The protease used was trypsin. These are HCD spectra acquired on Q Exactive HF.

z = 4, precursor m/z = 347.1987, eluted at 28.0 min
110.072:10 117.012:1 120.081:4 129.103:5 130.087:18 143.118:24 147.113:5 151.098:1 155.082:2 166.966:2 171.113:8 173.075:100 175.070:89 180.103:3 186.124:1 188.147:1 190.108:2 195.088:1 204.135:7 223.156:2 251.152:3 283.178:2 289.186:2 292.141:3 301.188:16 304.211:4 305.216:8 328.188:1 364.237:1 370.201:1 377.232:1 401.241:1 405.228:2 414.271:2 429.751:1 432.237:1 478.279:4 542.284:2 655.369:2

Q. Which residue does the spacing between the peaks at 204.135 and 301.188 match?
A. Between the peaks lies a gap of 97.053, matching proline (P), for which the residue mass is 97.053.

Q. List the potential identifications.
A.
#1 IGIM[+15.9949]PGHIHLPGK, 99%

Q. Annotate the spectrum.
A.
  110.072 imm H
  129.103 y1-H2O
  130.087 y1-NH3
  143.118 a2
  147.113 y1
  151.098 y3^2
  171.113 b2
  186.124 y2-H2O
  204.135 y2
  283.178 y3-H2O
  292.141 internal PGH
  301.188 y3
  364.237 internal IHL
  401.241 y7^2
  405.228 internal PGHI
  414.271 y4
  429.751 y8^2
  478.279 y9^2
  542.284 internal PGHIH
  655.369 internal PGHIHL

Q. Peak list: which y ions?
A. y1, y2, y3, y4, y7, y8 and y9.

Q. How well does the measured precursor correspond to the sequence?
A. With a calculated m/z of 347.1985, the error comes to +0.6 ppm.